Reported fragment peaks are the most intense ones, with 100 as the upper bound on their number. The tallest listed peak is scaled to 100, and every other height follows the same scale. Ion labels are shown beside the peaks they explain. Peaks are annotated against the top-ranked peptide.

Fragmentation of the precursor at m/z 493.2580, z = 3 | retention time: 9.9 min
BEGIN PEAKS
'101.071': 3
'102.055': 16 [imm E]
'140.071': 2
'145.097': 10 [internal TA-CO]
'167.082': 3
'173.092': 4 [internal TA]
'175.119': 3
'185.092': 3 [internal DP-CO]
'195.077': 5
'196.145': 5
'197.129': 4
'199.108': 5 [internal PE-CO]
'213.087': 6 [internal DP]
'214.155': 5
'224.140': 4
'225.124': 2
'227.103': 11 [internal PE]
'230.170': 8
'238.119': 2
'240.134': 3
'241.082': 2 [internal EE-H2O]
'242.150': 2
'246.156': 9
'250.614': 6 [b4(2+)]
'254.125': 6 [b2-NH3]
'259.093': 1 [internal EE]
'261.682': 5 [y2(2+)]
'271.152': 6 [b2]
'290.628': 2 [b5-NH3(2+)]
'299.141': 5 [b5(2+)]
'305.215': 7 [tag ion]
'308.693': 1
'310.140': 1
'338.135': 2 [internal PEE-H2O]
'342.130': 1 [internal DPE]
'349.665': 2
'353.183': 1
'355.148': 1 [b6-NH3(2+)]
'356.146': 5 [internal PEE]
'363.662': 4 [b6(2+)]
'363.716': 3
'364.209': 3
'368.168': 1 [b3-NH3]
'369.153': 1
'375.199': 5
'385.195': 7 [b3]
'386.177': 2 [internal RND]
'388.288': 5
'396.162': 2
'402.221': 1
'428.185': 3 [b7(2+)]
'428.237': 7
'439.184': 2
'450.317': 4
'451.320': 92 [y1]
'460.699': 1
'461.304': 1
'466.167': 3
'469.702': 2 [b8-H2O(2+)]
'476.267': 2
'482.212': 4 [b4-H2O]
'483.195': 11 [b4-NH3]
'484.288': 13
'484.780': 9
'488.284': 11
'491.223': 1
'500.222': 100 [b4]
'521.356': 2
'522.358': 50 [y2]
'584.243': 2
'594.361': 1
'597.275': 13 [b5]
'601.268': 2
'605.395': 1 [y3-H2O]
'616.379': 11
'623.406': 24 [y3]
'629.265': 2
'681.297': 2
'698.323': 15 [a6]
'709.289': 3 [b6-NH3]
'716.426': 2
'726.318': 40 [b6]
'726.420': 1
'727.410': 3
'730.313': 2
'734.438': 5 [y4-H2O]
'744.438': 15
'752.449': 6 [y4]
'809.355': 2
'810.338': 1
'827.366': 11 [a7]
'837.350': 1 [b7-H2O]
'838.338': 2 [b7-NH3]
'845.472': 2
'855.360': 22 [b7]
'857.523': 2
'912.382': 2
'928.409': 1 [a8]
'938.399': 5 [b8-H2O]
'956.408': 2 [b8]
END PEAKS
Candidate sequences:
* NRNDPEETAK[TMTpro] (99%)
Elemental formula: C54[13C]7H101N17[15N]2O23; Precursor mass error: +1.9 ppm; Explained intensity: 73%; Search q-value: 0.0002; Source protein: Major vault protein (Mvp, Q9EQK5); Organism: Mus musculus

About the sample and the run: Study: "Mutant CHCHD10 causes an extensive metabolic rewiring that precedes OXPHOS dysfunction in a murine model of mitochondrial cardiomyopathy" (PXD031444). The sample analysed here came from Mus musculus. Recorded for this sample: material: heart. The protease here was trypsin. Instrument used: Orbitrap Fusion Lumos. Fragmentation used: HCD.